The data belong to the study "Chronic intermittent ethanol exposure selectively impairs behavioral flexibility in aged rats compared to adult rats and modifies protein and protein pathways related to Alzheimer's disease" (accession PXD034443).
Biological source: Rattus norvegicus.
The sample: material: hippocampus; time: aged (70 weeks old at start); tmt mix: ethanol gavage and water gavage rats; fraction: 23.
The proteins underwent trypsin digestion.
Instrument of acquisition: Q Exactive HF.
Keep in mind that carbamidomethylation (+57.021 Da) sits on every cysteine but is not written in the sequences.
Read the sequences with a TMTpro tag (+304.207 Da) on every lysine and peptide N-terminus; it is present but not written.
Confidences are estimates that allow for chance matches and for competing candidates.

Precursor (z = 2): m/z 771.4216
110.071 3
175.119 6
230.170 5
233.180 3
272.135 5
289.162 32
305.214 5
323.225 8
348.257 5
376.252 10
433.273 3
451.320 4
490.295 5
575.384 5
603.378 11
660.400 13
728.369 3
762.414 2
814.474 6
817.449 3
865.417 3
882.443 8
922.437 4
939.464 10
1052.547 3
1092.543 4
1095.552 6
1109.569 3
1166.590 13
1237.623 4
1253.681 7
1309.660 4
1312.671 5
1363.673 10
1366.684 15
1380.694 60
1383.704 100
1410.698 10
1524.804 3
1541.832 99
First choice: AGGLGPGPNLDNR
Reliability: firm
Alternative assignments: none close
PTMs: only the fixed ones
Molecular formula: C59[13C]7H109N19[15N]2O21
Mass error: +0.3 ppm
Share of listed intensity explained: 52%
From protein: Decreased expression in renal and prostate cancer protein (Derpc, B2RYL1)
Organism: Rattus norvegicus
Order not fixed by the main ion series: P6-G7, P8-D11
Marked peaks: precursor+ = 1541.83, y2+ = 289.16, y12+ = 1166.59, b5+ = 660.40, b4+ = 603.38, y9+ = 939.46, b1+ = 376.25, y8+ = 882.44, b11+ = 1253.68, b7+ = 814.47, y1+ = 175.12, a1+ = 348.26, cleaved tag = 305.21, b3+ = 490.30, y2-NH3+ = 272.14, a4+ = 575.38, y11-NH3+ = 1092.54, y9-NH3+ = 922.44, b2+ = 433.27, y11+ = 1109.57, y6+ = 728.37, y10+ = 1052.55, y8-NH3+ = 865.42, precursor-H2O++ = 762.41